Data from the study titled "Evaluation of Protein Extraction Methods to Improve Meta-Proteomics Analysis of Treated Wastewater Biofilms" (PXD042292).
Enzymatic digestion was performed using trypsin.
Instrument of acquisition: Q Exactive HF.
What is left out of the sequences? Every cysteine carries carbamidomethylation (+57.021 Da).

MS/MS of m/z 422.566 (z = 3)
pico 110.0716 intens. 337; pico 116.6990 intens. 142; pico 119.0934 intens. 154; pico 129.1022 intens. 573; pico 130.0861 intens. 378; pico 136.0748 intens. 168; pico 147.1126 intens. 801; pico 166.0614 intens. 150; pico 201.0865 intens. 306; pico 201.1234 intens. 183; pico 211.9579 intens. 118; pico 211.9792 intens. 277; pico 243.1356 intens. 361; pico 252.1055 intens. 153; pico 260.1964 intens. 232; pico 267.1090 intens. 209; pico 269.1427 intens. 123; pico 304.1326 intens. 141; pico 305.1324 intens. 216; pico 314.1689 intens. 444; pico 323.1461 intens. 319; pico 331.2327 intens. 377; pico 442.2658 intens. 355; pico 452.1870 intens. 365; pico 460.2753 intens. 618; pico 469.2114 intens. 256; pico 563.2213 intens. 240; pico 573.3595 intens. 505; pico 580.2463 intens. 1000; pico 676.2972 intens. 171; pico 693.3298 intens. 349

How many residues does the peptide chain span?
It contains 11 residues.

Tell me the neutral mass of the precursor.
Computed: 1264.676 Da. Method: (m/z − 1.00728) × 3.

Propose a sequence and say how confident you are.
ANHEQIIEAIK [high]

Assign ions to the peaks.
147.11 [y(1) +K], 260.20 [y(2) +I], 331.23 [y(3) +A], 460.28 [y(4) +E], 573.36 [y(5) +I], 323.15 [b(3) +ANH], 452.19 [b(4) +E], 580.25 [b(5) +Q], 693.33 [b(6) +I], 129.10 [y(1)-H2O], 130.09 [y(1)-NH3], 442.27 [y(4)-H2O], 305.13 [b(3)-H2O], 563.22 [b(5)-NH3], 676.30 [b(6)-NH3], 201.09 [EA internal], 243.14 [IE internal], 267.11 [HE internal], 314.17 [IEA internal], 110.07 [Imm-H]

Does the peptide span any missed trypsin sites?
No missed cleavages.

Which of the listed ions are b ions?
b3, b4, b5 and b6.